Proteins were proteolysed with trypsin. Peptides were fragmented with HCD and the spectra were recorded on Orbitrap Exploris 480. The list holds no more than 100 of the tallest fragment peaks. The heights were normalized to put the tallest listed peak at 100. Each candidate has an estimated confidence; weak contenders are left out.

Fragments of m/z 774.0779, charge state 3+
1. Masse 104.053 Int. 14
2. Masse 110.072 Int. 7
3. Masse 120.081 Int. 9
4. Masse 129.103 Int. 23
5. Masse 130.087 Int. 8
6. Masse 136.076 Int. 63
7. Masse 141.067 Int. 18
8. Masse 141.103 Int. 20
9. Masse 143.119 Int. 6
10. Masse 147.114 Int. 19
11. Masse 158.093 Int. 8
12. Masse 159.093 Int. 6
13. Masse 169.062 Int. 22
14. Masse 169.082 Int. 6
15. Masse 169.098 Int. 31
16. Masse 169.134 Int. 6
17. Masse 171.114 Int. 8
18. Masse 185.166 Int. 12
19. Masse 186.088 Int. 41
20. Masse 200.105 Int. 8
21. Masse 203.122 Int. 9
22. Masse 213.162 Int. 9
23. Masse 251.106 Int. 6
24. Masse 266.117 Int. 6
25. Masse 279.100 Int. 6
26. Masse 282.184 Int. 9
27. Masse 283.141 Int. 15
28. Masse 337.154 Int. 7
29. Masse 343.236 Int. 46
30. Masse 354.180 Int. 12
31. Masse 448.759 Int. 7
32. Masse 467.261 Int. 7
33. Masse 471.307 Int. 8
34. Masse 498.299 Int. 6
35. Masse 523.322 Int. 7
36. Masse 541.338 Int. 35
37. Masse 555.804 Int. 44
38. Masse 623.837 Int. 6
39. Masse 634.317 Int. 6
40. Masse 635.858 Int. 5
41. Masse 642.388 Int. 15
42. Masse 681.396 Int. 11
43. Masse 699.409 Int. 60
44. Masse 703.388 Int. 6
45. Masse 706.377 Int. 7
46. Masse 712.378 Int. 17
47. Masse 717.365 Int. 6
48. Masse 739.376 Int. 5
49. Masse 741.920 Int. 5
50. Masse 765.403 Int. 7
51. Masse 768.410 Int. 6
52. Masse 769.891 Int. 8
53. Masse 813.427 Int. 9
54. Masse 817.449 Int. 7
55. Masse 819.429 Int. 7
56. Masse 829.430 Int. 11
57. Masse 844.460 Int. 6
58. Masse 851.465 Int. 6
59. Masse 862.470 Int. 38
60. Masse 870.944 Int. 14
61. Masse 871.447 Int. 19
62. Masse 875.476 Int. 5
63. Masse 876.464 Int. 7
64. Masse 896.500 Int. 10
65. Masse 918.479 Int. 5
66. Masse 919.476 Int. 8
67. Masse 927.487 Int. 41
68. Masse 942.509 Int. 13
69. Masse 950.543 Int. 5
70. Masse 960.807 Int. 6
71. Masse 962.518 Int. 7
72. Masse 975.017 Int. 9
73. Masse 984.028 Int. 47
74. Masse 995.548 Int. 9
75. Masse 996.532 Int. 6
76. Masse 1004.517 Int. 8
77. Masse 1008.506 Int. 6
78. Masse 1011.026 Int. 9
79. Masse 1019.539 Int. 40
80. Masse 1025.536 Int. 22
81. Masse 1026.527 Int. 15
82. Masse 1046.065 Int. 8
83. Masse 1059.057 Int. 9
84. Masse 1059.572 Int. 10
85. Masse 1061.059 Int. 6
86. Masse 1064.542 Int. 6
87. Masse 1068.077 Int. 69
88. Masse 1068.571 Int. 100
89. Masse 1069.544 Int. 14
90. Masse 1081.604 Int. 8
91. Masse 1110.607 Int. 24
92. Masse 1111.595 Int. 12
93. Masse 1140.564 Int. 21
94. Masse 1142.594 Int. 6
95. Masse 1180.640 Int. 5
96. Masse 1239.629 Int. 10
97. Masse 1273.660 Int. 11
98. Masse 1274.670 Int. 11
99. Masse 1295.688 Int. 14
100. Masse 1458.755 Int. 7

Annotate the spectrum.
147.114: y1 +K
343.236: y3 +PV
541.338: y5 +PT
642.388: y6 +T
699.409: y7 +G
862.470: y8 +Y
1025.536: y9 +Y
1140.564: y10 +D
1239.629: y11 +V
813.427: y14++ +RVM
870.944: y15++ +D
927.487: y16++ +L
984.028: y17++ +L
1019.539: y18++ +A
1068.077: y19++ +P
712.378: y19+++
186.088: b2 +AN
283.141: b3 +P
354.180: b4 +A
467.261: b5 +L
851.465: b8 +LDR
950.543: b9 +V
1081.604: b10 +M
1180.640: b11 +V
1295.688: b12 +D
1458.755: b13 +Y
129.103: y1-H2O
130.087: y1-NH3
523.322: y5-H2O
681.396: y7-H2O
844.460: y8-H2O
1008.506: y9-NH3
918.479: y16-H2O++
975.017: y17-H2O++
1011.026: y18-NH3++
1059.057: y19-H2O++
1059.572: y19-NH3++
169.062: b2-NH3
266.117: b3-NH3
337.154: b4-NH3
158.093: a2
768.410: prec-NH3+++
141.103: PA-CO internal
169.098: PA internal
251.106: DY-CO internal
279.100: DY internal
282.184: PAL internal
104.053: immonium M
136.076: immonium Y
871.447: y15++ isotope
1068.571: y19++ isotope

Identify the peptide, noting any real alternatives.
ANPALLDRVMVDYYGTPTPVK - 99%